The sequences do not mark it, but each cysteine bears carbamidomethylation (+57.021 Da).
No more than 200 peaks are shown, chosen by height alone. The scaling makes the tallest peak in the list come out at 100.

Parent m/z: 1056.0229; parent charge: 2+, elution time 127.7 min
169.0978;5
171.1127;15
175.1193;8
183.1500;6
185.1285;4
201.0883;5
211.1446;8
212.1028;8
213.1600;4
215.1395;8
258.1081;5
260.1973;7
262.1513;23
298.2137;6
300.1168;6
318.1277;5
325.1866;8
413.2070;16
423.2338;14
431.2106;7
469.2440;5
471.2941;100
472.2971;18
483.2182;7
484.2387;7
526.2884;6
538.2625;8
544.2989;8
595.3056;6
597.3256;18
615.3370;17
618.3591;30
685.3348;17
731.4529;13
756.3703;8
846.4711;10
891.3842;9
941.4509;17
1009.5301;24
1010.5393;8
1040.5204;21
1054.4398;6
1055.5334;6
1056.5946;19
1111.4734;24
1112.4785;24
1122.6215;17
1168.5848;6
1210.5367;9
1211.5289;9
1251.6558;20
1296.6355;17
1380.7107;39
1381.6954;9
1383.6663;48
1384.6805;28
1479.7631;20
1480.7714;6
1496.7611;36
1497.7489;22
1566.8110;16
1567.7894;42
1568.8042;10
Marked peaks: 171.1127 = b2, 258.1081 = internal-AEG, 260.1973 = y2, 325.1866 = internal-PNL, 471.2941 = y4, 472.2971 = y4 isotope, 618.3591 = y5, 731.4529 = y6, 846.4711 = y7, 1009.5301 = y8, 1010.5393 = y8 isotope, 1122.6215 = y9, 1251.6558 = y10, 1380.7107 = y11, 1479.7631 = y12, 1480.7714 = y12 isotope, 1566.8110 = y13
First choice: VAEGGMSVEEIYDLFPNLK (prob. 0.99)
Formula: C95H147N21O31S | Monoisotopic mass: 2110.0293 Da | Error: +0.9 ppm | Share of listed intensity explained: 37% | Backbone bonds with an ion: 12 of 18 | Source protein: Amino acid/amide ABC transporter ATP-binding protein 2, HAAT family (Pden_1715, A1B2R8) | Residues: 107-125 | Neutral mass: 2110.031 Da

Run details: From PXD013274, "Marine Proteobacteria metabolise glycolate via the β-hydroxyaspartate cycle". organism=Paracoccus denitrificans PD1222. Conditions of this sample: strain: PD1222; material: cells; time: mid-exponential phase; extract: SDS lysate, tryptic peptides (SP3). enzyme=trypsin. The mass spectrometer was Q Exactive.